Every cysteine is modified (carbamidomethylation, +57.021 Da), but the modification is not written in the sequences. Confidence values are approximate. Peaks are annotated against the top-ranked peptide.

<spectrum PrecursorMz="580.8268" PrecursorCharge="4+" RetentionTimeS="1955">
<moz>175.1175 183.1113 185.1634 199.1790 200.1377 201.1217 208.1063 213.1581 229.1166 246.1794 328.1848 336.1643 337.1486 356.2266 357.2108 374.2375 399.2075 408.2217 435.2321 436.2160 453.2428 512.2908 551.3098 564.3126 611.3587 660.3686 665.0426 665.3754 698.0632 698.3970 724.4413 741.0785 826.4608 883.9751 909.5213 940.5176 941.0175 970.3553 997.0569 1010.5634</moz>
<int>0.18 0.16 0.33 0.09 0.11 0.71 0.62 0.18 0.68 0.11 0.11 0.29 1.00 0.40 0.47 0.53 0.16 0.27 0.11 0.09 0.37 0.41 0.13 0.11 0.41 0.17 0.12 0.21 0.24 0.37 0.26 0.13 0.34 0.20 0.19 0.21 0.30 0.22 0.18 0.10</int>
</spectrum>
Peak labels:
175.1175: y1
399.2075: y3
512.2908: y4
611.3587: y5
724.4413: y6
909.5213: y8
1010.5634: y9
826.4608: y14^2
551.3098: y14^3
883.9751: y15^2
940.5176: y16^2
997.0569: y17^2
665.0426: y17^3
698.0632: y18^3
741.0785: y19^3
229.1166: b2
328.1848: b3
201.1217: a2
185.1634: VL-28 internal
213.1581: VL internal
665.3754: y17^3 M+1
698.3970: y18^3 M+1
941.0175: y16^2 M+1
Candidate sequences:
1. VEVLIDIREDKTGQLVLSHR | near certain
Monoisotopic mass: 2319.2910 Da
Backbone bonds with an ion: 13 of 19
Protein match: 30S ribosomal protein S1 (rpsA, A5FG81)
Location: 93-112
Order taken from the database: I7-K11, G13-Q14, S18-H19

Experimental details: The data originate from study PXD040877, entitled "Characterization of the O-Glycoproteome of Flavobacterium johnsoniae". Sample origin: Flavobacterium johnsoniae UW101. Recorded for this sample: strain: UW101; material: soluble fraction; extract: SDS-PAGE gel bands, trypsin digest. Protease used: trypsin. Measured on Orbitrap Fusion Lumos.